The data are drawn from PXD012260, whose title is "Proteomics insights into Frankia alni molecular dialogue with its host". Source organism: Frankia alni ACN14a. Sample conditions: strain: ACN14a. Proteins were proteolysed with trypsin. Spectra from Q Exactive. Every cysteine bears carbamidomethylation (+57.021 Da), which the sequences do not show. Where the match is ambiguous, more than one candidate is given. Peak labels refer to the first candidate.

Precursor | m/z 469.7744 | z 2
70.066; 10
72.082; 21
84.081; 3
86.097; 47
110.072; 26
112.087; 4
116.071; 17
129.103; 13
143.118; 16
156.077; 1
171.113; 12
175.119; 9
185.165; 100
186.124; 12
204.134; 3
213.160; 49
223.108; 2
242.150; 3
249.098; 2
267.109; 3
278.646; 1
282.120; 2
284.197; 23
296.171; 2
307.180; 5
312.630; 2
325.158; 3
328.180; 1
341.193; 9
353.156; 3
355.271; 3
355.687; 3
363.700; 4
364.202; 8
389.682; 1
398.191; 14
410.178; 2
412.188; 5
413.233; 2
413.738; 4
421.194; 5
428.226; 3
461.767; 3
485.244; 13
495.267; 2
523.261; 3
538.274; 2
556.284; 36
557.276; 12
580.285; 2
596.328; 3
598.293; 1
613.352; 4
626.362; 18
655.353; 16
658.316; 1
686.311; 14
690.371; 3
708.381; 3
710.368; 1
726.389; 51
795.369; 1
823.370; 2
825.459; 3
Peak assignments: [(72.08, "imm. V"), (84.08, "imm. K-NH3"), (86.10, "imm. L/I"), (110.07, "imm. H"), (129.10, "y1-H2O"), (143.12, "int. VA-CO"), (171.11, "int. VA"), (185.17, "a2"), (186.12, "y2-H2O"), (204.13, "y2"), (213.16, "b2"), (242.15, "int. AVA"), (278.65, "y6²⁺"), (282.12, "int. GSH"), (284.20, "b3"), (328.18, "y7²⁺"), (341.19, "y3"), (353.16, "int. AGSH"), (363.70, "y8²⁺"), (413.23, "y9²⁺"), (428.23, "y4"), (485.24, "y5"), (538.27, "y6-H2O"), (556.28, "y6"), (655.35, "y7"), (708.38, "y8-H2O"), (726.39, "y8"), (825.46, "y9")]
Candidates: {"LVAVAGSHGK": 0.99}
Mods: none; Elemental formula: C41H71N13O12; Monoisotopic mass: 937.5345 Da; Error: -0.3 ppm; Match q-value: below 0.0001; Protein match: UDP-N-acetylmuramate--L-alanine ligase (murC, Q0RNN9); Position in protein: 114-123; Protein's organism: Frankia alni; Stretches of unproven order: G9-K10